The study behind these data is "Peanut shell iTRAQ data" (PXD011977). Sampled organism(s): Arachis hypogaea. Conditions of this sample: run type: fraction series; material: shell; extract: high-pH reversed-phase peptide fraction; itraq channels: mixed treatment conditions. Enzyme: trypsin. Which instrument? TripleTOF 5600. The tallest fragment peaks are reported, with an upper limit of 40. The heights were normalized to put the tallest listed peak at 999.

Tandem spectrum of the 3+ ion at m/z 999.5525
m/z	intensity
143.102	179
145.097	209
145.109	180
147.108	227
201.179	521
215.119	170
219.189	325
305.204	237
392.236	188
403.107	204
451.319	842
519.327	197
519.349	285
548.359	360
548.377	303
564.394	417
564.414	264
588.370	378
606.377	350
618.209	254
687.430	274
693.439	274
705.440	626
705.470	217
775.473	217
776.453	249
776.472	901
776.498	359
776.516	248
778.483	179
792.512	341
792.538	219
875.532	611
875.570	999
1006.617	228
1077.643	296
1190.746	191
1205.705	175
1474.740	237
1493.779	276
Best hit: [iTRAQ8plex]-TLSVAVTNDNGDITTIADVVELK[iTRAQ8plex], probability 0.99
Cleavages seen: 11 of 22
Source protein: Legume lectin domain-containing protein (Ahy_A09g041436, A0A445BCS4)
Protein positions: 198-220
Protein's organism: Arachis hypogaea
Residues whose order the peaks leave open: T1-L2, V6-T15, D18-V19
Labelled peaks:
y1	451.319
y2	564.394
y3	693.439
y4	792.512
y6	1006.617
y7	1077.643
y8	1190.746
b2	519.349
b3	606.377
b4	705.440
b5	776.472
y4-NH3	775.473
b3-H2O	588.370
b4-H2O	687.430
b12-NH3	1474.740